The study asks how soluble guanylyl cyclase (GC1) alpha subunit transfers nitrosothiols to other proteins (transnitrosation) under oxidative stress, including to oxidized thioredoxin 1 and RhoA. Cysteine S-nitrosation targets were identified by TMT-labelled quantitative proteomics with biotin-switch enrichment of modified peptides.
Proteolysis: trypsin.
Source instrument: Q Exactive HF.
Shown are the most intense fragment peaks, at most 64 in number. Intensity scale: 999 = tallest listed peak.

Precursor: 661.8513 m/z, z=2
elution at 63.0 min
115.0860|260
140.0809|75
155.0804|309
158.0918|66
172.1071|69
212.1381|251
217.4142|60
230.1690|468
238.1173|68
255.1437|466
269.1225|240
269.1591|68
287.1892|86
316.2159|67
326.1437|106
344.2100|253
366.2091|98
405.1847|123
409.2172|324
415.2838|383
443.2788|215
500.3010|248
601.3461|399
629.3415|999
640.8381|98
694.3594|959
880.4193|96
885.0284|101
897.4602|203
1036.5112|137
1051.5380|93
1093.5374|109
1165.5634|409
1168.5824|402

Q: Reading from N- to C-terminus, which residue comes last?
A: R = arginine.

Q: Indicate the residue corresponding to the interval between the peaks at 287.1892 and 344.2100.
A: The gap is 57.0208, which matches glycine (G), residue mass 57.0215.

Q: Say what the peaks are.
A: 629.3415 (b5), 694.3594 (y8), 230.1690 (tag ion), 255.1437 (y2-NH3), 601.3461 (a5), 415.2838 (a3), 409.2172 (y4-NH3), 155.0804 (int PG), 344.2100 (b2), 500.3010 (b4), 269.1225 (int PGGG), 443.2788 (b3), 897.4602 (b9), 1036.5112 (y12), 880.4193 (y10), 1051.5380 (b11), 287.1892 (b1), 316.2159 (a2), 158.0918 (y1-NH3)

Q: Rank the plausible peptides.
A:
- [TMT6plex]-GGVGEPGGGPGPR	0.99

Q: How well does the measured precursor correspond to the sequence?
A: The calculated m/z is 661.8544, so the error is -4.6 ppm.

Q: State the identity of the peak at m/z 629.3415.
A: The annotation at m/z 629.3415 is b5, which stands for the first 5 residues (GGVGE), charge 1+.

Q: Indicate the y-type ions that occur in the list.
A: y8, y10 and y12.

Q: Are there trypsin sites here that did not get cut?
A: No, none.